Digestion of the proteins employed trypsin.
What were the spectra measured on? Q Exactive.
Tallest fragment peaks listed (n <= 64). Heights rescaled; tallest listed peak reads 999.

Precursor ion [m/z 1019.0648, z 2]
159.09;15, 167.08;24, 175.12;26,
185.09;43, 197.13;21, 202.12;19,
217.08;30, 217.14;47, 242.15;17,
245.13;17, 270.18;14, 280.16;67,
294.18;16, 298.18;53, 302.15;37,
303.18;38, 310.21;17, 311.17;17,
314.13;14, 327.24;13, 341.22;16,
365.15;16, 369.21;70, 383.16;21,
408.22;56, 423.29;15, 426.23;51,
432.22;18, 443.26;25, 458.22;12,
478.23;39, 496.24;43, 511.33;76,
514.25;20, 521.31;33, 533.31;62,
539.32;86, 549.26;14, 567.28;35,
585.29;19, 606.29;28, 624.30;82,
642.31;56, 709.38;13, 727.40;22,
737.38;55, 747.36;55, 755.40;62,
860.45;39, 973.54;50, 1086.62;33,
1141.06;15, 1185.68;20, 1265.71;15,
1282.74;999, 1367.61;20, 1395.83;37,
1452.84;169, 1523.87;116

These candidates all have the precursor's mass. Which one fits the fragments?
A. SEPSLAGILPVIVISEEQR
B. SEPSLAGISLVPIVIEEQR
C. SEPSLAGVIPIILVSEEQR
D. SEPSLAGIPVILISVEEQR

D. Matched b and y ions: 15 for A, 13 for B, 15 for C and 18 for D.

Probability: 0.99
Fragment assignments: 167.08 is int(PS-H2O); 175.12 is y(1); 185.09 is int(PS); 197.13 is int(PV); 217.08 is b(2); 242.15 is int(LAG); 280.16 is int(PSL-H2O); 298.18 is int(PSL); 303.18 is y(2); 310.21 is int(IPV); 314.13 is b(3); 369.21 is int(PSLA); 383.16 is b(4)-H2O; 423.29 is int(IPVI); 426.23 is int(PSLAG); 432.22 is y(3); 496.24 is b(5)-H2O; 514.25 is b(5); 539.32 is int(PSLAGI); 567.28 is b(6)-H2O; 585.29 is b(6); 624.30 is b(7)-H2O; 642.31 is b(7); 727.40 is a(8); 737.38 is b(8)-H2O; 747.36 is y(6); 755.40 is b(8); 860.45 is y(7); 973.54 is y(8); 1086.62 is y(9); 1185.68 is y(10); 1265.71 is y(11)-NH3; 1282.74 is y(11); 1395.83 is y(12); 1452.84 is y(13); 1523.87 is y(14)